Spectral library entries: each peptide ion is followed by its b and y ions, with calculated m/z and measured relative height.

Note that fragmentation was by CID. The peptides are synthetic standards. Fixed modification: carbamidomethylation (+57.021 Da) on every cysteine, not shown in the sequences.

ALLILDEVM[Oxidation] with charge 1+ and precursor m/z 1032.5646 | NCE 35
298.213,10 (b3)
411.297,60 (b4)
509.191,80 (y4)
524.381,90 (b5)
622.275,150 (y5)
639.408,140 (b6)
735.359,100 (y6)
768.450,420 (b7)
848.443,110 (y7)
867.519,999 (b8)

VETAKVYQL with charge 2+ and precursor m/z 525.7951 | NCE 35
229.118,420 (b2)
260.160,100 (y2)
330.166,60 (b3)
396.219,10 (b7^2+)
401.203,60 (b4)
411.740,40 (y7^2+)
423.224,100 (y3)
460.248,559 (b8^2+)
476.261,10 (y8^2+)
628.366,110 (b6)
650.387,80 (y5)
721.424,110 (y6)
791.430,290 (b7)
822.472,999 (y7)
919.488,260 (b8)
951.515,30 (y8)

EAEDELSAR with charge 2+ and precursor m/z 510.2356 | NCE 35
175.119,50 (y1)
201.087,80 (b2)
246.156,160 (y2)
330.130,10 (b3)
333.188,659 (y3)
410.196,999 (y7^2+)
445.157,30 (b4)
446.272,420 (y4)
574.199,20 (b5)
575.315,90 (y5)
687.283,30 (b6)
690.342,120 (y6)
774.315,10 (b7)
819.384,120 (y7)

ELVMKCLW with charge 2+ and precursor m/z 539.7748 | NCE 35
205.097,999 (y1)
243.134,151 (b2)
318.181,242 (y2)
342.202,91 (b3)
381.188,30 (b6^2+)
418.712,303 (y6^2+)
437.730,303 (b7^2+)
473.243,61 (b4)
475.254,121 (y7^2+)
478.212,121 (y3)
606.307,757 (y4)
737.347,636 (y5)
761.368,91 (b6)
836.416,333 (y6)
874.453,666 (b7)

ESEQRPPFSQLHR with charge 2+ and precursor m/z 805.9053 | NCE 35
491.267,77 (y8^2+)
569.317,26 (y9^2+)
630.284,256 (b5)
633.347,922 (y10^2+)
640.353,51 (y5)
697.868,51 (y11^2+)
718.849,77 (b12^2+)
727.337,51 (b6)
741.384,845 (y12^2+)
787.421,256 (y6)
884.474,51 (y7)
981.526,999 (y8)
1186.549,51 (b10)
1299.633,102 (b11)
1436.692,307 (b12)